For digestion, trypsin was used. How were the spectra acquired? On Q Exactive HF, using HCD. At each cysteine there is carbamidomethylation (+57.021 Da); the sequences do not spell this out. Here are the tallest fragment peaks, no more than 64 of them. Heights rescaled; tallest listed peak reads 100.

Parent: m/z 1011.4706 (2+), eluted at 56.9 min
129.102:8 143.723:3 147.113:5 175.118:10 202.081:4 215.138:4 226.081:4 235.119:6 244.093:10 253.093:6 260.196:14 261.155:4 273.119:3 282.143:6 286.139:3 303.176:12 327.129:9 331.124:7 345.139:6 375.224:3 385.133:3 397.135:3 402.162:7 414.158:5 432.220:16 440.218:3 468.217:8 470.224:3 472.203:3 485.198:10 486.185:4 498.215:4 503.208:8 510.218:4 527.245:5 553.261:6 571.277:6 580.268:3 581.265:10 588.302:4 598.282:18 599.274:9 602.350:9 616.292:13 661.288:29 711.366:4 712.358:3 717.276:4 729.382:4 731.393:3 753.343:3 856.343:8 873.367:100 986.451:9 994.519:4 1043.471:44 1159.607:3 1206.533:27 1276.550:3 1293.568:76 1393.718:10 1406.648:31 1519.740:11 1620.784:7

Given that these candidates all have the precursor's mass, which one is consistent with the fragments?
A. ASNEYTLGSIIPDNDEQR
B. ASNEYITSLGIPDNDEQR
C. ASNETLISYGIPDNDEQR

(C)
Looking at matched b and y ions, we get 9 for A, 10 for B and 17 for C.

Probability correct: 99%
Peak assignments: 175.118: y1, 202.081: internal-SN, 215.138: internal-TL, 226.081: internal-NE-H2O, 244.093: internal-NE, 273.119: b3, 303.176: y2, 327.129: internal-PDN, 331.124: internal-SNE, 345.139: internal-NET, 385.133: b4-NH3, 402.162: b4, 432.220: y3, 485.198: b5-H2O, 486.185: b5-NH3, 503.208: b5, 598.282: b6-H2O, 616.292: b6, 661.288: y5, 711.366: b7-H2O, 729.382: b7, 856.343: y7-NH3, 873.367: y7, 986.451: y8, 1043.471: y9, 1206.533: y10, 1276.550: y11-NH3, 1293.568: y11, 1406.648: y12, 1519.740: y13, 1620.784: y14